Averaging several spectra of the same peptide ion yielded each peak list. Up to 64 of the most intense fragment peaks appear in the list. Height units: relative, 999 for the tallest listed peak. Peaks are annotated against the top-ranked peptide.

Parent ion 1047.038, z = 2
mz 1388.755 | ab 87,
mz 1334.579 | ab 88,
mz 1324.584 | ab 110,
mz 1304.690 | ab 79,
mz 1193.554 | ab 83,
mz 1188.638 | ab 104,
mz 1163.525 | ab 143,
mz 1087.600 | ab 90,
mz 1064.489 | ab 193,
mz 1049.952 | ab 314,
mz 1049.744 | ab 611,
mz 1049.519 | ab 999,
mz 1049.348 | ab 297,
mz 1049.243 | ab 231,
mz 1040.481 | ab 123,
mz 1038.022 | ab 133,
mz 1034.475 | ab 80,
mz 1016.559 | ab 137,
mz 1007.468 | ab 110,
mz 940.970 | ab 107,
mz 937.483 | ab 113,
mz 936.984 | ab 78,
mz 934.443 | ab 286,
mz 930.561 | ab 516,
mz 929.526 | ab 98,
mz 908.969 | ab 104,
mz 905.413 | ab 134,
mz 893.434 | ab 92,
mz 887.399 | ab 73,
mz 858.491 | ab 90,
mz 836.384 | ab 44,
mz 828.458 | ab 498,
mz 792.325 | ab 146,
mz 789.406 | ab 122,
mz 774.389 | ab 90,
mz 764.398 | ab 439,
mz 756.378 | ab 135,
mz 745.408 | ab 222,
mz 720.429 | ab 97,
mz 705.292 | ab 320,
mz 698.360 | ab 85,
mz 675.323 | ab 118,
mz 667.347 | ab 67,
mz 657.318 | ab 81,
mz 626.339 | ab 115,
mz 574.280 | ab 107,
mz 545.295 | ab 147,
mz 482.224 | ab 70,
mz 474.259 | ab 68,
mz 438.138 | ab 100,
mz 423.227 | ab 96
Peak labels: 828.458 y17++ | 705.292 b7 | 745.408 y7 | 545.295 y5 | 792.325 b8 | 1016.559 y10 | 905.413 b9 | 1038.022 precursor-H2O++ | 937.483 y19++ isotope | 1188.638 y12 | 438.138 b4 | 929.526 y9 | 1087.600 y11 | 858.491 y8 | 1388.755 y14 | 936.984 y19++ | 887.399 b9-H2O | 474.259 y4
Suggested sequence: GYGC(+57.02)PGLSLTASAISIAEVAR [0.99]
Molecular formula: C90H149N25O30S
Theoretical neutral mass: 2092.0623 Da
Explained intensity: 30%

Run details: Origin (species): Zea mays. Precursor fragmentation: CID.